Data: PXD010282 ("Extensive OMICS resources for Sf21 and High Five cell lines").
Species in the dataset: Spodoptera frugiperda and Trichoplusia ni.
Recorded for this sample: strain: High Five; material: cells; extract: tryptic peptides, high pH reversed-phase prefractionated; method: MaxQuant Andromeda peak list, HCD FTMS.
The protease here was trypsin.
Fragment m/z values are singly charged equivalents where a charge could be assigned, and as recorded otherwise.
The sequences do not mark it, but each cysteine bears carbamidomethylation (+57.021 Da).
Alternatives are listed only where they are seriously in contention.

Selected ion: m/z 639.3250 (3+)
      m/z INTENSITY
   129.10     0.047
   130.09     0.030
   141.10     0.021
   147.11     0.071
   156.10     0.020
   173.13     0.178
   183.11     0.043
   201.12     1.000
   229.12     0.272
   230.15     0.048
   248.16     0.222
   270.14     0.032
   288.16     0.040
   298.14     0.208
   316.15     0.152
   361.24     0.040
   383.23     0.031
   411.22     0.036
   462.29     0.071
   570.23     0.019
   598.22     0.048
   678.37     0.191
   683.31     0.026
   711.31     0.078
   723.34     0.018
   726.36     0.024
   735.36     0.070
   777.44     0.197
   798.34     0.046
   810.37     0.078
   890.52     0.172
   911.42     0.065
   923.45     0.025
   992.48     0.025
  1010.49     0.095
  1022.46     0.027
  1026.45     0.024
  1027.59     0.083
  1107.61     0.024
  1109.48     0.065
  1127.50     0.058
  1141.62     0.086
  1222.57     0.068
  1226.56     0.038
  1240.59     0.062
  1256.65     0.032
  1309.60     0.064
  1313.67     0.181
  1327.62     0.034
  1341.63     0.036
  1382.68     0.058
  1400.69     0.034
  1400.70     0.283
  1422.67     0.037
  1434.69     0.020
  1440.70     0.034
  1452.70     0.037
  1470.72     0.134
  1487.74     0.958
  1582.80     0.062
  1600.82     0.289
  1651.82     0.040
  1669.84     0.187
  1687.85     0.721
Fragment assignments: y1 at 147.11, y2 at 248.16, y3 at 361.24, y4 at 462.29, y6 at 678.37, y7 at 777.44, y8 at 890.52, y10 at 1141.62, y11 at 1256.65, y12 at 1313.67, y13 at 1400.70, y14 at 1487.74, y15 at 1600.82, y16 at 1687.85, b2 at 229.12, b3 at 316.15, b10 at 1026.45, y1-H2O at 129.10, y1-NH3 at 130.09, y2-H2O at 230.15, y13-H2O at 1382.68, y14-NH3 at 1470.72, y14-H2O++ at 735.36, y15-H2O at 1582.80, y16-H2O at 1669.84, b3-H2O at 298.14, b4-H2O at 411.22, a2 at 201.12, a3 at 288.16
Rank 1: DLSLSSGDNHLVSETITK
Chance of being right: 99%
Runners-up: -
Formula: C80H134N22O32; Bonds covered: 14 of 17; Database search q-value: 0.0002; From protein: Armadillo repeat-containing protein 6 homolog isoform X1 (LOC113499232, A0A7E5W454); Position in protein: 49-66; Taxon: Trichoplusia ni; Stretches of unproven order: D1-L2, N9-H10, S13-E14